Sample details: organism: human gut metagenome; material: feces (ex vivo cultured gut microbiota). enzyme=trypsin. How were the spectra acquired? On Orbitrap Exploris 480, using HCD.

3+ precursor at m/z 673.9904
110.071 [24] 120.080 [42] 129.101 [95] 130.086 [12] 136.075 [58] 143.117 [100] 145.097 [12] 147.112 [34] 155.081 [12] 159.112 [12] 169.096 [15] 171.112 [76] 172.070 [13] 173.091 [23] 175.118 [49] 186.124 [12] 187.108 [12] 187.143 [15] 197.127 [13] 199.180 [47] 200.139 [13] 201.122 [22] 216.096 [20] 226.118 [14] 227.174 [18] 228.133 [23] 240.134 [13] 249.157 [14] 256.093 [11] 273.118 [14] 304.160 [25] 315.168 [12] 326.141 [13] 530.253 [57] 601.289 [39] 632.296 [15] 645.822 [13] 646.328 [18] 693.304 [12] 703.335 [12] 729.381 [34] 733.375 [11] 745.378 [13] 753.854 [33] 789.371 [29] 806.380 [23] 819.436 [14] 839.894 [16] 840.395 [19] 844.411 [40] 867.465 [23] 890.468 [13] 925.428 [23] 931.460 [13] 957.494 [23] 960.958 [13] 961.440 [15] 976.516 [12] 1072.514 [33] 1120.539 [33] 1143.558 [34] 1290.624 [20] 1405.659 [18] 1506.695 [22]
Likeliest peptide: VAGNTATDFAN[+0.9840]IDKAPEER
Certainty: high, 99%
Competing matches: nothing close
Mods: deamidation on N11 | Elemental formula: C85H134N24O33 | Share of listed intensity explained: 58%
Labelled peaks: a2 at 143.117, b2 at 171.112, y4 at 530.253, y1 at 175.118, Imm-F at 120.080, y7 at 844.411, y5 at 601.289, y6 at 729.381, y10 at 1143.558, y13 2+ at 753.854, y9 at 1072.514, y14 2+ at 789.371, y2 at 304.160, y17 2+ at 925.428, b3 at 228.133, y8 at 957.494, int TA at 173.091, y13 at 1506.695, y11 at 1290.624, int NT at 216.096, y15 2+ isotope at 840.395, y11 2+ isotope at 646.328, y12 at 1405.659, y15 2+ at 839.894, int AP at 169.096, int GNT at 273.118, a3 at 200.139, int GN at 172.070, y11 2+ at 645.822, y12 2+ at 703.335, int TA-H2O at 155.081, int TA-CO at 145.097